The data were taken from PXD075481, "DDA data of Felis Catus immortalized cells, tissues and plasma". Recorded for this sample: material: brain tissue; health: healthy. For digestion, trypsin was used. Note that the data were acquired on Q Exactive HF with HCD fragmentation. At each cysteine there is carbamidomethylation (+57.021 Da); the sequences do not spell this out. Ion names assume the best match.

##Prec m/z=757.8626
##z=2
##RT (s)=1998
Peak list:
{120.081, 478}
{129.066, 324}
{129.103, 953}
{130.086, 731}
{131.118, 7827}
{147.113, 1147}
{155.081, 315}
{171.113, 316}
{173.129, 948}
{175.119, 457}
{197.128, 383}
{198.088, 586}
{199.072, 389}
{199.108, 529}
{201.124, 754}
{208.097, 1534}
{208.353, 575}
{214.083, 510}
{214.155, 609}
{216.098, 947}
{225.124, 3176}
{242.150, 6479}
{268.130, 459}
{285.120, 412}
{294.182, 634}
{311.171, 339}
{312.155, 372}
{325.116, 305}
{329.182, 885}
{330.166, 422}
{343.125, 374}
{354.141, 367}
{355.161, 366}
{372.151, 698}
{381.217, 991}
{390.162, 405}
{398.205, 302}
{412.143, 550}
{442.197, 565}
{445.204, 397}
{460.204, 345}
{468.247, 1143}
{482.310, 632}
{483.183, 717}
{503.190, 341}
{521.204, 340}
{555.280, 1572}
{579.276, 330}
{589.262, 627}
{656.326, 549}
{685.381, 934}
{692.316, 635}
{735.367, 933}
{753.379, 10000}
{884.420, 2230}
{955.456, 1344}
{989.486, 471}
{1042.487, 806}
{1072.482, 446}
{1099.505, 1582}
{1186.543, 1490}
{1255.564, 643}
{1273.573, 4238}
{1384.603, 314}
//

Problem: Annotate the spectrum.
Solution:
- imm F, 120.081
- y1-H2O, 129.103
- y1-NH3, 130.086
- y1, 147.113
- internal-PT-CO, 171.113
- internal-QS-H2O, 198.088
- internal-PT, 199.108
- a2, 214.155
- internal-QS, 216.098
- b2-NH3, 225.124
- b2, 242.150
- y2, 294.182
- b3-H2O, 311.171
- b3-NH3, 312.155
- b3, 329.182
- y3, 381.217
- b4-H2O, 398.205
- internal-PTSSS, 460.204
- y4, 468.247
- y5, 555.280
- y6, 656.326
- y14-H2O 2+, 692.316
- y7-H2O, 735.367
- y7, 753.379
- y8, 884.420
- y9, 955.456
- y10, 1042.487
- y11, 1099.505
- y12, 1186.543
- y13-H2O, 1255.564
- y13, 1273.573
- y14-NH3, 1384.603

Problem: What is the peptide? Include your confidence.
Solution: LQSSGSAMPTSSSFK [0.99]